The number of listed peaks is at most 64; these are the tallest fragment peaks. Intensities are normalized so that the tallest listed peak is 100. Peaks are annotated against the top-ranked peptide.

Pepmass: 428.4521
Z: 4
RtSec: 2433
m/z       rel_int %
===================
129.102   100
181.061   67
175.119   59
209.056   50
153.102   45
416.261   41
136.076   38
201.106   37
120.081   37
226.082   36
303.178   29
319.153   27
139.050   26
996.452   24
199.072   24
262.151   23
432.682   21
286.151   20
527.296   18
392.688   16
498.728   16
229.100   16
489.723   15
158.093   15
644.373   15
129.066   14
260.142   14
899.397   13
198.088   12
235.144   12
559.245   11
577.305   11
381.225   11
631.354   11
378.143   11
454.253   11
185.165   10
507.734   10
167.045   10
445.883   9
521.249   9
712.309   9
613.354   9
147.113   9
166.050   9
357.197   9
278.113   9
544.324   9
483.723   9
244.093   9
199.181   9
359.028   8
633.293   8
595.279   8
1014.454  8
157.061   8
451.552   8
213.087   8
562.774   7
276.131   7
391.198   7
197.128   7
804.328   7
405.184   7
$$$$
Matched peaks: 175.119 [y1 +R], 303.178 [y2 +Q], 416.261 [y3 +L], 544.324 [y4 +Q], 631.354 [y5 +S], 1014.454 [y8 +PD[Cation:Al]F], 507.734 [y8^2], 244.093 [b2 +EN], 158.093 [y1-17], 286.151 [y2-17], 527.296 [y4-17], 899.397 [y7-18], 996.452 [y8-18], 498.728 [y8-18^2], 562.774 [y9-18^2], 226.082 [b2-18], 357.197 [PMK internal], 120.081 [immonium F]
Top hit: ENPPMKPDFSQLQR with an aluminium ion in place of three protons (+23.958 Da) (unlocalised) (90%)
Precursor neutral mass: 1709.779 Da

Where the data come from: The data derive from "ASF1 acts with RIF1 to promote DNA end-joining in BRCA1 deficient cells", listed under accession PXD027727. The biological material was derived from Homo sapiens. Recorded for this sample: strain: HEK293T; material: cells; genotype: overexpression of SFB-tagged ASF1B; treatment: bait: SFB-ASF1B; extract: tandem affinity purification. The sample was digested using trypsin. Data were collected with HCD fragmentation on Q Exactive HF.